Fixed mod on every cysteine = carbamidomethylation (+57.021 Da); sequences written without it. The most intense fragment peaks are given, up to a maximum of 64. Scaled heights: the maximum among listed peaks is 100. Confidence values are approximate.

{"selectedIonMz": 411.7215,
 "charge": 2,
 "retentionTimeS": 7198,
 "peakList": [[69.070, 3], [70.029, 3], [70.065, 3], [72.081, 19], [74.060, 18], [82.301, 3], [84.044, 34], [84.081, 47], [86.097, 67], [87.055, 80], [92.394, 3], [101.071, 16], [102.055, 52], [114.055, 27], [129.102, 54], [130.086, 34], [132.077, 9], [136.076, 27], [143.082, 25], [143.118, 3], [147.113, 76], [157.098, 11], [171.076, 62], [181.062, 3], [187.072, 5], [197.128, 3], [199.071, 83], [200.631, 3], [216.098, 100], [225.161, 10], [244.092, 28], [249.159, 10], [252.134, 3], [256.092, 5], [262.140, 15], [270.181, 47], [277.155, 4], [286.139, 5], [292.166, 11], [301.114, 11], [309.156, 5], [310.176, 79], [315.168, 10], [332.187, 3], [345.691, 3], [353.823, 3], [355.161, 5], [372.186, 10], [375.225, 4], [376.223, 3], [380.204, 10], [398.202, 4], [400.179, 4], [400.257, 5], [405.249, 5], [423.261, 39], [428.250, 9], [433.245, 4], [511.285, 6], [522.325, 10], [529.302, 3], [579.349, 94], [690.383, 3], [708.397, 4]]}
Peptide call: NEGVLYK
Match confidence: 0.99
Lower-ranked matches: none in contention
Elemental formula: C37H59N9O12; Bonds covered: 6 of 6; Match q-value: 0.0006; Neutral mass: 821.428 Da; Residues whose order the peaks leave open: none
Peak identities: a2 (216.098) | y5 (579.349) | a1 (87.055) | y2 (310.176) | y1 (147.113) | imm(L/I) (86.097) | y1-H2O (129.102) | imm(E) (102.055) | imm(K-NH3) (84.081) | GVL internal (270.181) | y3 (423.261) | imm(E-H2O) (84.044) | y1-NH3 (130.086) | b2 (244.092) | imm(Y) (136.076) | imm(V) (72.081) | b3 (301.114) | GV internal (157.098) | y2-H2O (292.166) | y4 (522.325) | LY-CO internal (249.159) | a4 (372.186) | y3-H2O (405.249) | EG internal (187.072) | EGV internal (286.139) | y6 (708.397) | LY internal (277.155) | b4 (400.179) | GVLY internal (433.245) | VLY internal (376.223) | y6-H2O (690.383) | y6-H2O++ (345.691)

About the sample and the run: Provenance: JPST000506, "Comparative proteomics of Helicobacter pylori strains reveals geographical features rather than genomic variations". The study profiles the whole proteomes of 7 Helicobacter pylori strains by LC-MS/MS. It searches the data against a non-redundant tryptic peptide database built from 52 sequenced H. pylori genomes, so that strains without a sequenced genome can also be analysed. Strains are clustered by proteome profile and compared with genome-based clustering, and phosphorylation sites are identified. Protein cleavage by trypsin.